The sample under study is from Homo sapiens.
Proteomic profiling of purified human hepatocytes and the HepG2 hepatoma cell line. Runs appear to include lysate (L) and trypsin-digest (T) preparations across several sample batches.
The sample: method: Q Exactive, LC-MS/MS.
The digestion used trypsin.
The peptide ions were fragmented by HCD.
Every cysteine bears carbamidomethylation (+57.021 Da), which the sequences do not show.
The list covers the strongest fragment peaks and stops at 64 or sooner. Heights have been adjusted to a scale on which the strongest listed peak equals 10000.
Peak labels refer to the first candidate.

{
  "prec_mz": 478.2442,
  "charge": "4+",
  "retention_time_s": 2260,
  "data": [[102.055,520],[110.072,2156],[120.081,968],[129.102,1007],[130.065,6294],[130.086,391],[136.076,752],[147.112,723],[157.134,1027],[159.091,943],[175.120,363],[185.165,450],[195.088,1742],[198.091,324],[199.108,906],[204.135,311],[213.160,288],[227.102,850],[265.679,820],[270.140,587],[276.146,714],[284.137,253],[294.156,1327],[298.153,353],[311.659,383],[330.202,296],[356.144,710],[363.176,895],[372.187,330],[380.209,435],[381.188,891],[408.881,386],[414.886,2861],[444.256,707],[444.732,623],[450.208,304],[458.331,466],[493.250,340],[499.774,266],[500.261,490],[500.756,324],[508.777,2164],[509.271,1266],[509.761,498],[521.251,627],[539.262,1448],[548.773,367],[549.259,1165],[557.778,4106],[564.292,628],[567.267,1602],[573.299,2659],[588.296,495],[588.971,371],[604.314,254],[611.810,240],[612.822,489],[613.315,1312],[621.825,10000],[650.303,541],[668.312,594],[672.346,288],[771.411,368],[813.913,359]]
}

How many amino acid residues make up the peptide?
It contains 16 residues.

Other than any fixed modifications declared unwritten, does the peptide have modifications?
No, none.

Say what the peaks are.
y1 +K (147.11), y4^2+ +ARR (265.68), y5^2+ +E (330.20), y7^2+ +VE (444.26), y8^2+ +E (508.78), y9^2+ +E (573.30), y10^2+ +P (621.83), y10^3+ (414.89), y11^2+ +T (672.35), b2 +HG (195.09), b3 +V (294.16), b4 +S (381.19), b5 +W (567.27), b5^2+ (284.14), b6 +T (668.31), y1-H2O (129.10), y1-NH3 (130.09), y6-NH3 (771.41), y8-H2O^2+ (499.77), y8-NH3^2+ (500.26), y9-H2O^2+ (564.29), y10-H2O^2+ (612.82), y10-NH3^2+ (613.32), b3-H2O (276.15), b4-H2O (363.18), b5-H2O (549.26), b6-H2O (650.30), int TP (199.11), int PE (227.10), int PEE (356.14), imm(E) (102.06), imm(H) (110.07), imm(W) (159.09)

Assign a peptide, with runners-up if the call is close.
HGVSWTPEEVEEARRK
Confidence: secure

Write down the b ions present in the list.
b2, b3, b4, b5 and b6.